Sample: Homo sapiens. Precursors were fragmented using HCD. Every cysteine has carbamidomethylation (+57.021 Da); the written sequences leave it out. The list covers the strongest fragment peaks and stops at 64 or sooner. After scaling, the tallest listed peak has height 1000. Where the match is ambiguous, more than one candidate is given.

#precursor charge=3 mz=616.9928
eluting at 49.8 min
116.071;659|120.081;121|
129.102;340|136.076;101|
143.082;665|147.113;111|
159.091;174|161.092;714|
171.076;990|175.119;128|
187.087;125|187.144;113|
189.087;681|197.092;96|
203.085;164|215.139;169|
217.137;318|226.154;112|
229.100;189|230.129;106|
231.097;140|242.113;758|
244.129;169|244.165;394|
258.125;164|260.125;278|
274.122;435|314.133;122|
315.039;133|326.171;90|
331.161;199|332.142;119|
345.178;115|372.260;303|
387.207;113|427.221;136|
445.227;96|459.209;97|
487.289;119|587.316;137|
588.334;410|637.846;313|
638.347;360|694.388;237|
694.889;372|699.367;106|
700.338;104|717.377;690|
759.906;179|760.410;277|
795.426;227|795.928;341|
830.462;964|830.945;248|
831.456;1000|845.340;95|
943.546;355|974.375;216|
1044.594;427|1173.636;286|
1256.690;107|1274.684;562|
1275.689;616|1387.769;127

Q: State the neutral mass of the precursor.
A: (m/z − 1.00728) × 3 = 1847.957 Da.

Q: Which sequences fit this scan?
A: STAAMITETIIETDKPK (secure)

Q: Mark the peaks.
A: 129.102 = y_1-H2O+ | 143.082 = AA internal | 147.113 = y_1+ | 161.092 = a_2+ | 171.076 = b_2-H2O+ | 187.144 = IT-CO internal | 189.087 = b_2+ | 203.085 = AM internal | 215.139 = IT internal | 226.154 = y_2-H2O+ | 231.097 = TE internal | 242.113 = b_3-H2O+ | 244.129 = DK internal | 244.165 = y_2+ | 260.125 = b_3+ | 274.122 = AAM internal | 331.161 = b_4+ | 345.178 = TDK internal | 372.260 = y_3+ | 387.207 = AAMI internal | 445.227 = ITET internal | 459.209 = IETD internal | 487.289 = y_4+ | 587.316 = y_10++ | 588.334 = y_5+ | 637.846 = y_11++ | 638.347 = y_11++ iso1 | 694.388 = y_12++ | 694.889 = y_12++ iso1 | 699.367 = y_6-H2O+ | 717.377 = y_6+ | 759.906 = y_13++ | 760.410 = y_13++ iso1 | 795.426 = y_14++ | 795.928 = y_14++ iso1 | 830.462 = y_7+ | 830.945 = y_15++ | 943.546 = y_8+ | 1044.594 = y_9+ | 1173.636 = y_10+ | 1274.684 = y_11+ | 1275.689 = y_11+ iso1 | 1387.769 = y_12+